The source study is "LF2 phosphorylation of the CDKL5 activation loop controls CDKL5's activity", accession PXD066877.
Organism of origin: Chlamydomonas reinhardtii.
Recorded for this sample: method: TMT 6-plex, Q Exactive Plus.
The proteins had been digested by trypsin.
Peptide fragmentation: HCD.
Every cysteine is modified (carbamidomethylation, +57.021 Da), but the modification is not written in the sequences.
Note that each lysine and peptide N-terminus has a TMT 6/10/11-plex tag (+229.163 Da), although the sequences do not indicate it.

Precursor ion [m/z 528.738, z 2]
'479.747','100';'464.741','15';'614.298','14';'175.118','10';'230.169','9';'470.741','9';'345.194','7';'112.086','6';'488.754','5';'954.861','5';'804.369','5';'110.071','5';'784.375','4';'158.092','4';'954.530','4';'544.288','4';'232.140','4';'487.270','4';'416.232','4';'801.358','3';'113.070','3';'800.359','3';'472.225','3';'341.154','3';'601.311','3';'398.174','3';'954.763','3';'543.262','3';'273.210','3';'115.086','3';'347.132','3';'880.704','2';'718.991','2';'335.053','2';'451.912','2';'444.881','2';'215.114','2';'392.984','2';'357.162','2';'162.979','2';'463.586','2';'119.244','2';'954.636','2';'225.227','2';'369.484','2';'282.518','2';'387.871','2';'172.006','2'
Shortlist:
1) DAAGGGS[+79.9663]GR	high
Chemical formula: C35[13C]4H67N13[15N]O18P
Theoretical neutral mass: 1055.4600 Da
Explained intensity: 62%
Backbone bonds with an ion: 7 of 8
Source protein: Uncharacterized protein (CHLRE_16g676085v5, A0A2K3CVU8)
Position in protein: 414-422
Fragment assignments: 479.747 [prec-H3PO4(2+)] | 614.298 [y8-H3PO4] | 175.118 [y1] | 230.169 [whole tag] | 345.194 [b1] | 112.086 [imm(R-NH3)] | 784.375 [b8-H3PO4] | 158.092 [y1-NH3] | 544.288 [b4] | 232.140 [y2] | 487.270 [b3] | 416.232 [b2] | 472.225 [y6-H3PO4] | 601.311 [b5] | 543.262 [y7-H3PO4] | 215.114 [y2-NH3]